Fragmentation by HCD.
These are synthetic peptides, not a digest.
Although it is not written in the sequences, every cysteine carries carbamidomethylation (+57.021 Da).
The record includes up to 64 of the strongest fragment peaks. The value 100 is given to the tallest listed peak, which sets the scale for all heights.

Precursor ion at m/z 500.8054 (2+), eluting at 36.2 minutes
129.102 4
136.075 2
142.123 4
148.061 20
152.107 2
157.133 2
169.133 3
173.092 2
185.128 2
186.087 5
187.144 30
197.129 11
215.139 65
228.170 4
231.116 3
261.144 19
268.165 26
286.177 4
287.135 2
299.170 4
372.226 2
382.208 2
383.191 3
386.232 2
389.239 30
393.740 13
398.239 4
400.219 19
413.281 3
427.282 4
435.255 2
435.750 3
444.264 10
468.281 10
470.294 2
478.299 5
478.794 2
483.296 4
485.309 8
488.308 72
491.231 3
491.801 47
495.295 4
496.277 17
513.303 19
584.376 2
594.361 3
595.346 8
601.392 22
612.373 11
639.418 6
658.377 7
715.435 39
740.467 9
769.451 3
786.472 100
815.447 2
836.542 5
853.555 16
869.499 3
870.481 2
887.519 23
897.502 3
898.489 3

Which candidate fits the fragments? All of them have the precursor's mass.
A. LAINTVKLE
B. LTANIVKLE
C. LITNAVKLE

(B)
Matched b and y ions per candidate: 12 for A, 18 for B and 11 for C.

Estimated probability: 0.99
Peak identities: y7 at 786.472, y4 at 488.308, b2 at 215.139, parent-18^2 at 491.801, y6 at 715.435, a2 at 187.144, y3 at 389.239, b3-18 at 268.165, y8 at 887.519, y5 at 601.392, y1 at 148.061, b5 at 513.303, y2 at 261.144, b4 at 400.219, b5-17 at 496.277, b8 at 853.555, y7^2 at 393.740, b2-18 at 197.129, b6 at 612.373, y8^2 at 444.264, b7 at 740.467, b6-17 at 595.346, a5 at 485.309, int AN at 186.087, int ANIV at 398.239, int VK at 228.170, b8^2 at 427.282, b5-18 at 495.295, int ANI at 299.170, b3 at 286.177, b4-17 at 383.191, y8-17^2 at 435.750, b6-18 at 594.361, y7-17 at 769.451, int TA at 173.092, y8-18^2 at 435.255, y4-18 at 470.294, a4 at 372.226, b4-18 at 382.208, int TAN at 287.135, a6 at 584.376